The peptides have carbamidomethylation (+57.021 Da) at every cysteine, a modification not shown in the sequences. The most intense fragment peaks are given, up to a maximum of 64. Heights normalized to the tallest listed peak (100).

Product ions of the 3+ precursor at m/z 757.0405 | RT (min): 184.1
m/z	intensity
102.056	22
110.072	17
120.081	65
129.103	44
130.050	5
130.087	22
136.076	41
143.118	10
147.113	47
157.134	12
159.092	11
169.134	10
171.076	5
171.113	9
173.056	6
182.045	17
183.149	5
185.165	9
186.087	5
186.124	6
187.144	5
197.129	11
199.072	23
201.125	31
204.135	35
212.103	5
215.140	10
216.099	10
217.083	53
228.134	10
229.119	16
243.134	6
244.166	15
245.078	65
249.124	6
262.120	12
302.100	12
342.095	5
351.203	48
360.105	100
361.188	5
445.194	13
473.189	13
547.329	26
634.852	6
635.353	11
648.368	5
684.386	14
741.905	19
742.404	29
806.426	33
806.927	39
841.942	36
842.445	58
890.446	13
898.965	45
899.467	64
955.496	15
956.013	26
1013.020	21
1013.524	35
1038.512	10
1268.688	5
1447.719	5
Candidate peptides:
#1 N[Deamidated]EDLNAEDVYSRLTTPVFGK [0.99]
Modifications: deamidation on N1
Theoretical neutral mass: 2268.0910 Da
Intensity explained: 82%
Bonds covered: 13 of 19
Measured neutral mass: 2268.100 Da
Residues whose order the peaks leave open: N1-E2, Y10-T14, P16-V17
Identified fragments: 147.113 [y1 +K]; 204.135 [y2 +G]; 351.203 [y3 +F]; 547.329 [y5 +PV]; 648.368 [y6 +T]; 1268.688 [y11]; 634.852 [y11++]; 684.386 [y12++ +V]; 741.905 [y13++ +D]; 806.426 [y14++ +E]; 841.942 [y15++ +A]; 898.965 [y16++ +N]; 955.496 [y17++ +L]; 1013.020 [y18++ +D]; 245.078 [b2 +N[Deamidated]E]; 360.105 [b3 +D]; 473.189 [b4 +L]; 129.103 [y1-H2O]; 130.087 [y1-NH3]; 186.124 [y2-H2O]; 890.446 [y16-NH3++]; 342.095 [b3-H2O]; 217.083 [a2]; 445.194 [a4]; 169.134 [internal PV-CO]; 186.087 [internal NA]; 187.144 [internal LT-CO]; 197.129 [internal PV]; 201.125 [internal DL-CO]; 215.140 [internal LT]; 228.134 [internal LN]; 229.119 [internal DL]; 102.056 [imm(E)]; 120.081 [imm(F)]; 136.076 [imm(Y)]; 742.404 [y13++ 13C]; 806.927 [y14++ 13C]; 842.445 [y15++ 13C]; 899.467 [y16++ 13C]; 1013.524 [y18++ 13C]

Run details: In terms of species, the sample is from Homo sapiens. Sample conditions: method: Q Exactive, LC-MS/MS. The peptides result from digestion with trypsin. Fragmentation used: HCD.